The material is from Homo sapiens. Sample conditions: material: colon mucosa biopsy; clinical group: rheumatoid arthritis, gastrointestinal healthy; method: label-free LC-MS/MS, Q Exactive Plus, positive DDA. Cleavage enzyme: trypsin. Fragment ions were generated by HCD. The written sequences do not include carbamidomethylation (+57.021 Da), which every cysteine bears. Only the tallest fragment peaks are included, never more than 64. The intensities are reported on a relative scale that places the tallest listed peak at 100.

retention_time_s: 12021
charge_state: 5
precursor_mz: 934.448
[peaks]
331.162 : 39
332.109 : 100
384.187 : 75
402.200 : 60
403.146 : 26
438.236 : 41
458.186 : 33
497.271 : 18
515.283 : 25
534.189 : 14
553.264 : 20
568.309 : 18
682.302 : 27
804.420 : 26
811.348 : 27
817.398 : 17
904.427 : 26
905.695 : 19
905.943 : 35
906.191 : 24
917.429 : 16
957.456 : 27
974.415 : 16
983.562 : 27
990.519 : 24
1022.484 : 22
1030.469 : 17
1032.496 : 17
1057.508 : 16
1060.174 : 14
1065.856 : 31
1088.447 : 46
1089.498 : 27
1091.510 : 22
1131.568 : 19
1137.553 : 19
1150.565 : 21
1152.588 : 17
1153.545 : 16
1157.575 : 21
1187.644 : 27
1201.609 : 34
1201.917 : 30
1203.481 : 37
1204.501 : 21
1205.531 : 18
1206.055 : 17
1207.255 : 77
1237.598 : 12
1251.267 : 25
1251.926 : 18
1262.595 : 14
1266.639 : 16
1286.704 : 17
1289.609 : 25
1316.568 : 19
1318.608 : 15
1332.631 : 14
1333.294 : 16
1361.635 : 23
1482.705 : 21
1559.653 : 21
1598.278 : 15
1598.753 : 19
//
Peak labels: {"y3 +YQK": 438.236, "y4 +D": 553.264, "y5 +E": 682.302, "y6 +E": 811.348, "y7 +Y": 974.415, "y8 +N": 1088.447, "y9 +D": 1203.481, "y10 +I": 1316.568, "y12 +NE": 1559.653, "y24(2+)": 1482.705, "y30(3+)": 1207.255, "b3 +TQT": 331.162, "b4 +A": 402.200, "b5 +I": 515.283, "b9": 917.429, "b4-18": 384.187, "b5-18": 497.271, "b6-18": 568.309, "internal SED": 332.109, "internal ASED": 403.146}
Match: TQTAIASEDMPNTLTEAEKLLTQHENIKNEIDNYEEDYQK via the M+1 peak, probability 75% or TQTAIASEDMPNTLTEAEKLLTQHEN[Deamidated]IKNEIDNYEEDYQK, probability 5% or none of these, probability 20%
Precursor neutral mass: 4667.204 Da (M+1 peak)